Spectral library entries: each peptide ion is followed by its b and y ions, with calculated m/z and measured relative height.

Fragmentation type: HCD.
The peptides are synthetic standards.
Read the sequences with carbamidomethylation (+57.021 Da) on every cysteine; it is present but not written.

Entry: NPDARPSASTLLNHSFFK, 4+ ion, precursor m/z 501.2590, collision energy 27
147.113 <32> "y1", 212.103 <8> "b2", 294.181 <6> "y2", 333.174 <27> "y5^2", 369.538 <7> "y9^3"
390.195 <19> "y6^2", 398.549 <11> "y10^3", 446.737 <45> "y7^2", 451.238 <53> "y12^3", 483.589 <32> "y13^3"
503.279 <46> "y8^2", 528.282 <35> "y4", 553.803 <50> "y9^2", 559.302 <52> "y15^3", 597.319 <58> "y10^2"
597.644 <100> "y16^3", 619.308 <25> "b17^3", 629.995 <88> "y17^3", 632.838 <20> "y11^2", 665.341 <29> "y5"
676.354 <7> "y12^2", 724.880 <18> "y13^2", 779.383 <48> "y6", 892.468 <26> "y7"

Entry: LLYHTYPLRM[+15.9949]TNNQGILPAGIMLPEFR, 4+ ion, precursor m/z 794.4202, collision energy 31
175.119 <10> "y1", 226.119 <38> "y3^2", 227.175 <6> "b2", 274.645 <15> "y4^2", 322.187 <24> "y2"
331.187 <3> "y5^2", 396.707 <1> "y6^2", 451.230 <3> "y3", 527.298 <10> "b4", 545.277 <8> "b13^3"
548.283 <100> "y4", 565.805 <48> "y10^2", 587.963 <6> "b14^3", 606.970 <21> "b15^3", 622.347 <10> "y11^2"
628.345 <9> "b5", 644.665 <2> "b16^3", 652.845 <1> "b10^2", 661.367 <43> "y5", 682.359 <2> "b17^3"
703.368 <3> "b11^2", 760.390 <4> "b12^2", 791.409 <9> "b6", 792.407 <62> "y6", 795.091 <4> "b21^3"
795.424 <14> "y21^3", 817.411 <9> "b13^2", 881.441 <13> "b14^2", 888.461 <4> "b7", 905.491 <9> "y7"
909.951 <78> "b15^2", 935.996 <2> "y17^2", 962.513 <34> "y8", 966.493 <63> "b16^2", 1001.545 <2> "b8"
1023.035 <45> "b17^2", 1033.550 <16> "y9", 1107.080 <3> "b19^2", 1130.603 <61> "y10", 1135.591 <15> "b20^2"
1192.133 <4> "b21^2", 1192.632 <7> "y21^2", 1243.687 <4> "y11", 1519.773 <2> "b12"

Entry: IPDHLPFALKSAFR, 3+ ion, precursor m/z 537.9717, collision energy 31
175.119 <11> "y1", 211.144 <9> "b2", 304.679 <19> "y5^2", 322.187 <3> "y2", 326.171 <5> "b3"
337.187 <1> "b6^2", 361.221 <10> "y6^2", 393.224 <13> "y3", 396.740 <7> "y7^2", 410.721 <2> "b7^2"
446.240 <3> "b8^2", 463.230 <43> "b4", 470.274 <4> "y8^2", 480.257 <100> "y4", 518.801 <51> "y9^2"
566.829 <2> "b10^2", 575.343 <32> "y10^2", 576.314 <14> "b5", 608.352 <52> "y5", 610.345 <3> "b11^2"
643.872 <40> "y11^2", 701.385 <36> "y12^2", 721.436 <17> "y6", 749.912 <56> "y13^2", 792.473 <12> "y7"
820.435 <4> "b7", 891.472 <32> "b8", 939.541 <5> "y8", 1004.556 <8> "b9", 1036.594 <81> "y9"
1149.678 <7> "y10"

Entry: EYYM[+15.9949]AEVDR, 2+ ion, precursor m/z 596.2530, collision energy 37
175.119 <64> "y1", 290.146 <15> "y2", 293.113 <15> "b2", 389.214 <31> "y3", 518.257 <30> "y4"
589.294 <100> "y5", 736.329 <21> "y6", 899.393 <8> "y7"

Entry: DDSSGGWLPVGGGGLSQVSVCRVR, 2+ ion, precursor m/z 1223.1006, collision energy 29
175.119 <10> "y1", 274.187 <1> "y2", 519.168 <2> "b6", 687.867 <1> "y13^2", 689.388 <1> "y5"
705.247 <6> "b7", 716.378 <3> "y14^2", 776.420 <1> "y6", 814.438 <13> "y16^2", 818.332 <5> "b8"
870.981 <3> "y17^2", 875.488 <1> "y7", 1021.042 <2> "y20^2", 1064.558 <2> "y21^2", 1090.579 <1> "y9"
1108.074 <100> "y22^2", 1165.587 <46> "y23^2", 1627.870 <3> "y16"

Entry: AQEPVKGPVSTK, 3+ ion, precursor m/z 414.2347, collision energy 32
147.113 <34> "y1", 200.103 <66> "b2", 248.160 <19> "y2", 266.160 <8> "y5^2", 294.671 <2> "y6^2"
329.146 <8> "b3", 335.193 <39> "y3", 358.719 <25> "y7^2", 408.253 <6> "y8^2", 434.261 <9> "y4"
456.779 <63> "y9^2", 497.272 <2> "b10^2", 521.301 <7> "y10^2", 531.314 <21> "y5", 585.330 <4> "y11^2"
588.335 <100> "y6", 716.430 <58> "y7", 815.499 <17> "y8", 912.551 <13> "y9"

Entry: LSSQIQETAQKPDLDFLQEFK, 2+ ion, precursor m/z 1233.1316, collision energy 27
147.113 <3> "y1", 201.123 <3> "b2", 294.181 <20> "y2", 416.214 <15> "b4", 423.224 <14> "y3"
529.298 <14> "b5", 551.282 <17> "y4", 657.357 <10> "b6", 664.366 <12> "y5", 786.399 <16> "b7"
811.435 <37> "y6", 887.447 <11> "b8", 901.452 <2> "b16^2", 926.462 <7> "y7", 957.994 <2> "b17^2"
958.484 <19> "b9", 968.986 <10> "y16^2", 1022.023 <2> "b18^2", 1025.528 <11> "y17^2", 1039.546 <18> "y8"
1086.543 <34> "b10", 1086.545 <34> "b19^2", 1089.557 <3> "y18^2", 1133.073 <13> "y19^2", 1154.573 <3> "y9"
1160.079 <6> "b20^2", 1176.589 <6> "y20^2", 1214.638 <22> "b11", 1251.626 <100> "y10", 1379.721 <24> "y11"
1426.717 <9> "b13", 1507.779 <10> "y12", 1539.801 <3> "b14", 1578.816 <13> "y13", 1654.828 <15> "b15"
1679.864 <14> "y14", 1801.897 <4> "b16", 1808.906 <8> "y15", 1914.981 <5> "b17", 1936.965 <5> "y16"

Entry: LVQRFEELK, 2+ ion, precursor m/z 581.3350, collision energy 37
147.113 <80> "y1", 213.160 <11> "b2", 260.197 <21> "y2", 341.218 <7> "b3", 497.319 <5> "b4"
524.793 <7> "y8^2", 644.388 <6> "b5", 773.430 <34> "b6", 902.473 <100> "b7", 949.510 <17> "y7"
1015.557 <13> "b8", 1048.579 <8> "y8"

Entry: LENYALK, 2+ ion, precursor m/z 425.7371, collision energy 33
147.113 <100> "y1", 243.134 <29> "b2", 260.197 <45> "y2", 331.234 <18> "y3", 591.277 <19> "b5"
608.340 <83> "y5", 737.383 <80> "y6"

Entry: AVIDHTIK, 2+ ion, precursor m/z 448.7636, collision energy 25
147.113 <7> "y1", 171.113 <34> "b2", 249.655 <1> "y4^2", 260.197 <2> "y2", 284.197 <2> "b3"
307.169 <1> "y5^2", 319.169 <1> "b6^2", 361.245 <5> "y3", 363.711 <44> "y6^2", 399.224 <1> "b4"
413.245 <22> "y7^2", 498.303 <14> "y4", 536.283 <2> "b5", 613.330 <31> "y5", 637.330 <4> "b6"
726.414 <100> "y6", 750.414 <3> "b7", 825.483 <3> "y7"

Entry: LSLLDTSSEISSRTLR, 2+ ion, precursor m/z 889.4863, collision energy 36
175.119 <34> "y1", 201.123 <25> "b2", 288.203 <3> "y2", 314.207 <15> "b3", 389.251 <7> "y3"
524.791 <3> "y9^2", 542.318 <2> "b5", 568.307 <7> "y10^2", 618.831 <100> "y11^2", 676.344 <8> "y12^2"
719.416 <4> "y6", 732.886 <9> "y13^2", 789.428 <10> "y14^2", 832.500 <7> "y7", 832.944 <12> "y15^2"

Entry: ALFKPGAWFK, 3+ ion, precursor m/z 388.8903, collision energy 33
147.113 <11> "y1", 185.128 <8> "b2", 294.181 <15> "y2", 353.190 <14> "y6^2", 417.237 <5> "y7^2"
480.261 <12> "y3", 547.313 <1> "y9^2", 551.298 <7> "y4", 608.319 <14> "y5", 705.372 <100> "y6"
833.467 <6> "y7"